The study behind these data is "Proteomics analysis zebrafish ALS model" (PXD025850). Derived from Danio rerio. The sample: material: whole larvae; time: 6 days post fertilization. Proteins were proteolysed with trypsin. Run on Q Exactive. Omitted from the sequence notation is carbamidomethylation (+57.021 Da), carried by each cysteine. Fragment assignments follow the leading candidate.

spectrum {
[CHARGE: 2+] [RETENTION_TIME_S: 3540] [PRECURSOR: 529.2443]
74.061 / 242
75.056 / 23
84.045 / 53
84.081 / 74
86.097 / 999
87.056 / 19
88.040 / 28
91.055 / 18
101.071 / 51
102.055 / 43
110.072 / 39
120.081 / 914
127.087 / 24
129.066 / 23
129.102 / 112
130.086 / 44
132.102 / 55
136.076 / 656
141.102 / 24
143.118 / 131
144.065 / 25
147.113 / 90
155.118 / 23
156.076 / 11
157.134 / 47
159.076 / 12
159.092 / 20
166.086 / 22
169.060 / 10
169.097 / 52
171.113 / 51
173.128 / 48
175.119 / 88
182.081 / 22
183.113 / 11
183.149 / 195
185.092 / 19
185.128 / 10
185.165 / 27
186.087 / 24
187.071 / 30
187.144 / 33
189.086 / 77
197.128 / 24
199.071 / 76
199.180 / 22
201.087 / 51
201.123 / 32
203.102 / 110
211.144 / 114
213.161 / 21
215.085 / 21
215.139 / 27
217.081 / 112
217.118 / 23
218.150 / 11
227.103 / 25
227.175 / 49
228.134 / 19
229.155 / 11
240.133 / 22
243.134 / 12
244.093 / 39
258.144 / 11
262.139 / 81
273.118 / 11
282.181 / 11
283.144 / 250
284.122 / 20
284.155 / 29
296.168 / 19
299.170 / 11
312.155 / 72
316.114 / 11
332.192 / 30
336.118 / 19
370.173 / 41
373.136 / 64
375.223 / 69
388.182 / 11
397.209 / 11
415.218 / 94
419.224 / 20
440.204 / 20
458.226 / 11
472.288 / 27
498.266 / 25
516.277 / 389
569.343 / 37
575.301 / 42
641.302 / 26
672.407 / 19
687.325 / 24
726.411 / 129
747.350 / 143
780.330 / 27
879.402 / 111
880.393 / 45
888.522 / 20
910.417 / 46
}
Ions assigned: 147.11 y1 | 262.14 y2 | 375.22 y3 | 575.30 y5 | 747.35 y7 | 910.42 y8 | 129.10 y1-H2O | 130.09 y1-NH3 | 283.14 a2 | 159.08 int. DA-CO | 187.07 int. DA | 201.09 int. AE | 215.14 int. EL-CO | 243.13 int. EL | 244.09 int. GDA | 316.11 int. DAE | 336.12 int. YGD | 373.14 int. GDAE | 84.05 imm. E-H2O | 84.08 imm. K-NH3 | 86.10 imm. L/I | 88.04 imm. D | 102.06 imm. E | 120.08 imm. F | 136.08 imm. Y
Best match: FYGDAELDK
Match confidence: almost certain, 99%
Mods: none
Molecular formula: C48H68N10O17
Calculated monoisotopic mass: 1056.4764 Da
Mass error: -2.2 ppm
Bonds covered: 6 of 8
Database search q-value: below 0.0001
Protein match: Calreticulin (calr3a, Q6PE26)
Location: 56-64
Observed mass: 1056.474 Da
Order taken from the database: G3-D4, A5-E6
Likely interfering peptide: DTIPIPSGGAK, 2+, precursor 528.29. Ions: 217.08 b2 | 218.15 y2 | 332.19 y4 | 419.22 y5 | 516.28 y6 | 726.41 y8